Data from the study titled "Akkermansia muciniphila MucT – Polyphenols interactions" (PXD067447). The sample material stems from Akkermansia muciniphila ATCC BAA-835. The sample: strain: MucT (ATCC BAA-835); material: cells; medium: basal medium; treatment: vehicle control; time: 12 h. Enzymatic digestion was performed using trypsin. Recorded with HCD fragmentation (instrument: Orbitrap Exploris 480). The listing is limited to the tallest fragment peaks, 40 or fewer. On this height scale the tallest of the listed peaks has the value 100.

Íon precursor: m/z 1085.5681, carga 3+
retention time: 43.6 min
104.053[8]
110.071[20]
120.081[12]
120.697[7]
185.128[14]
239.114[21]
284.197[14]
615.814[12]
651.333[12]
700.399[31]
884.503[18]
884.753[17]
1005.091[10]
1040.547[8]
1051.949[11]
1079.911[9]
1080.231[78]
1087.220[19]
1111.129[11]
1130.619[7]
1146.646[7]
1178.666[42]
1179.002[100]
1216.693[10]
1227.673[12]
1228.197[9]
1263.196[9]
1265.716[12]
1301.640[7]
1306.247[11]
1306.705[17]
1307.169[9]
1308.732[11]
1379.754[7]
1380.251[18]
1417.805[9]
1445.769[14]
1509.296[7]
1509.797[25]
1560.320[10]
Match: HTQMFSATMPDNIRQLAQTLLQKPETVR [60%]
Observed mass: 3253.682 Da
Fragment assignments: 239.114 [b2], 104.053 [imm. M], 110.071 [imm. H], 120.081 [imm. F]